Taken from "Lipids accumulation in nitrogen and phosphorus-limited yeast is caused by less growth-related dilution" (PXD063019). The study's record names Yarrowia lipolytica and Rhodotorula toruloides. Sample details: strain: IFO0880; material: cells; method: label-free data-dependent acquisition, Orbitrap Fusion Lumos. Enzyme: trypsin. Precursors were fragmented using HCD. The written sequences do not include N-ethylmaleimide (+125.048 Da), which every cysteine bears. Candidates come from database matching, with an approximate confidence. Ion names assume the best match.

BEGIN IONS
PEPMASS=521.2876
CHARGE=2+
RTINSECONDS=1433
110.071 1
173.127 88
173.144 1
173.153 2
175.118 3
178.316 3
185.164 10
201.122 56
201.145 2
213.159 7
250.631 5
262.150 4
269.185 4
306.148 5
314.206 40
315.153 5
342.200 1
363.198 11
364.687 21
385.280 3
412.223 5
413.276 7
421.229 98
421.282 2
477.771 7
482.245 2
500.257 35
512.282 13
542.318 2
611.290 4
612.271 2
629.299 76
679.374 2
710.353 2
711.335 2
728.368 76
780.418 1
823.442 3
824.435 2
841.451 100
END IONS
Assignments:
y1 +R	175.118
y2 +S	262.150
y3 +T	363.198
y4 +H	500.257
y4^2	250.631
y5 +E	629.299
y5^2	315.153
y6 +V	728.368
y6^2	364.687
y7 +L	841.451
y7^2	421.229
y8^2 +I	477.771
b2 +SI	201.122
b3 +L	314.206
b4 +V	413.276
b5 +E	542.318
b6 +H	679.374
b7 +T	780.418
y4-H2O	482.245
y5-H2O	611.290
y5-NH3	612.271
y5-H2O^2	306.148
y6-H2O	710.353
y6-NH3	711.335
y7-H2O	823.442
y7-H2O^2	412.223
a2	173.127
a4	385.280
parent-H2O^2	512.282
internal LV-CO	185.164
internal LV	213.159
internal LVE	342.200
immonium H	110.071
Candidate sequences:
* SILVEHTSR	99%
Modified residues: none
Calculated monoisotopic mass: 1040.5615 Da
Error: -0.8 ppm
Explained intensity: 98%
Bond coverage: 8 of 8
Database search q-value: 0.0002
Precursor neutral mass: 1040.561 Da
Stretches of unproven order: none